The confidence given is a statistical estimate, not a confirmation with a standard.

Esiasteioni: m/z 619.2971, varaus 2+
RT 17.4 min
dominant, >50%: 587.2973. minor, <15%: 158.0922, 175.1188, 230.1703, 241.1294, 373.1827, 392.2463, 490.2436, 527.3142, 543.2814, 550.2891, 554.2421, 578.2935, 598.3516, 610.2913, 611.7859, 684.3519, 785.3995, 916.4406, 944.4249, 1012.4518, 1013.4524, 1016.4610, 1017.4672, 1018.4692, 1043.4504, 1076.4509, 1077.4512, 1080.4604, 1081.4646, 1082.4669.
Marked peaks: 158.09 y(1)-NH3, 175.12 y(1), 392.25 b(1), 490.24 y(4)-CH4SO, 527.31 a(2), 554.24 y(4), 587.30 p-CH4SO²⁺, 610.29 p-H2O²⁺, 684.35 b(3), 785.40 b(4), 916.44 b(5)
Leading candidate: [+304.2071]-SYETMM[+15.9949]R
ID confidence: highly likely
Modified residues: a TMTpro tag on the N-terminus and oxidation on M6; Calculated mass: 1236.5803 Da; Mass error: -0.6 ppm; Bonds covered: 5 of 6; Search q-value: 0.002; Source protein: Receptor expression-enhancing protein 2 (Reep2, Q8VCD6); Protein positions: 114-120; Organism: Mus musculus; Measured neutral mass: 1236.580 Da; Residues the ladder does not order: Y2-E3

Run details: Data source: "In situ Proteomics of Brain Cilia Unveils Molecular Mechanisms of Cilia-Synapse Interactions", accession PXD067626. The sample originates from Mus musculus. Sample details: extract: streptavidin-enriched biotinylated proteins; fraction: fraction 3. The sample was digested using trypsin. Which fragmentation method? HCD.